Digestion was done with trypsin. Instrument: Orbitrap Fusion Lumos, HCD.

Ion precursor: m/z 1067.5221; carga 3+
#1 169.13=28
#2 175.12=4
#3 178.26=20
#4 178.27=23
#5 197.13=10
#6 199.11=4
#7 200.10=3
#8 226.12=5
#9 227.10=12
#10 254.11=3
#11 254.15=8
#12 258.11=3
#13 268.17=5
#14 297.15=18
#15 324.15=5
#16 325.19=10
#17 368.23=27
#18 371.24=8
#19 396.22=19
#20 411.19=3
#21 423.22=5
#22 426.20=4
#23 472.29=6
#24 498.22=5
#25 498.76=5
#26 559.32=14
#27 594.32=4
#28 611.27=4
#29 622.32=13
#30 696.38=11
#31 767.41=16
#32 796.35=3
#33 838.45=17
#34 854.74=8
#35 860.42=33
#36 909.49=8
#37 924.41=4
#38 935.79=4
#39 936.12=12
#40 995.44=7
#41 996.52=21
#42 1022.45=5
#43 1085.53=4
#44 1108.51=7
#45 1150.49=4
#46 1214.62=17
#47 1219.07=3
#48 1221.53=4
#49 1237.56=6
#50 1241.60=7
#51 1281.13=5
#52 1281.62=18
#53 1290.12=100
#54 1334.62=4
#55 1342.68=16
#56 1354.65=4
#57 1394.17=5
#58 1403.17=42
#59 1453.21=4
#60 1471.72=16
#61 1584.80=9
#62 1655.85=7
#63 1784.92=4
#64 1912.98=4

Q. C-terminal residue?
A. R = arginine.

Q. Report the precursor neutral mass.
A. Computed: 3199.544 Da. Method: (m/z − 1.00728) × 3.

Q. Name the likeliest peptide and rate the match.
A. AGAPVPEPPSEEQQQALEQFASAAAHSTPVR
Probability correct: 0.99

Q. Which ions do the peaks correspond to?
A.
169.13: int. PV-CO
175.12: y(1)
197.13: int. PV
199.11: int. TP
200.10: b(3)
226.12: int. GAP
227.10: int. PE
258.11: int. EQ
268.17: int. APV
297.15: b(4)
324.15: int. PEP
325.19: int. GAPV
368.23: a(5)
371.24: y(3)
396.22: b(5)
411.19: int. EPPS
423.22: int. PVPE
472.29: y(4)
498.76: y(10) 2+
559.32: y(5)
594.32: a(7)
622.32: b(7)
696.38: y(6)
767.41: y(7)
838.45: y(8)
909.49: y(9)
996.52: y(10)
1214.62: y(12)
1241.60: y(23) 2+
1281.13: y(24)-H2O 2+
1281.62: y(24)-NH3 2+
1290.12: y(24) 2+
1342.68: y(13)
1354.65: y(25) 2+
1394.17: y(26)-H2O 2+
1403.17: y(26) 2+
1471.72: y(14)
1584.80: y(15)
1655.85: y(16)

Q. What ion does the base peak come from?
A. Ion: y(24) 2+. m/z: 1290.12. Corresponds to the last 24 residues (PPSEEQQQALEQFASAAAHSTPVR), charge 2+.

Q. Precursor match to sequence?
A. The m/z calculates to 1067.5251, so the error is -2.8 ppm.